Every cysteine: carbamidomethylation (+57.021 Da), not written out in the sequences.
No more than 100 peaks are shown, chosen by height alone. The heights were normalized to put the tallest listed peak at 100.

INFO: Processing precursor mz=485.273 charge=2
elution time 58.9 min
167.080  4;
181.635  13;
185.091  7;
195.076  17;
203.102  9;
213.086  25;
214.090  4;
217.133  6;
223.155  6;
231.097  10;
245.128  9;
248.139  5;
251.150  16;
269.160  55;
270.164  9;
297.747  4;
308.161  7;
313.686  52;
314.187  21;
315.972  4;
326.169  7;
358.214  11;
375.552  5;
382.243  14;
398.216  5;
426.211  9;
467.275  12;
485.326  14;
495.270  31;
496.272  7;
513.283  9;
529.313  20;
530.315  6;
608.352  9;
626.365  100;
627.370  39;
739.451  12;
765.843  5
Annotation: y2 +HL 269.160; y3 +L 382.243; y4 +F 529.313; y5 +P 626.365; y5++ 313.686; y6 +I 739.451; b2 +ET 231.097; y2-H2O 251.150; b2-H2O 213.086; b3-H2O 326.169; a2 203.102; int PF-CO 217.133; int PF 245.128; int IPF 358.214; int FLH 398.216; int PFLH 495.270; b2-H2O isotope 214.090; y2 isotope 270.164; y5++ isotope 314.187; int PFLH isotope 496.272; y4 isotope 530.315; y5 isotope 627.370
Leading candidate: ETIPFLHL, probability 99%
Modified residues: none | Formula: C47H72N10O12 | Theoretical neutral mass: 968.5331 Da | Intensity explained: 78% | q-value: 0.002 | Protein: Fatty acid synthase subunit alpha (FAS2, P19097) | Organism: Saccharomyces cerevisiae | Stretches of unproven order: E1-T2, H7-L8

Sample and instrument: Taxon: Saccharomyces cerevisiae. Experimental condition: strain: BY4741; material: isolated vacuoles; genotype: wild type; time: stationary phase. Digestion protease: trypsin. Spectra were recorded on Orbitrap Eclipse using HCD fragmentation.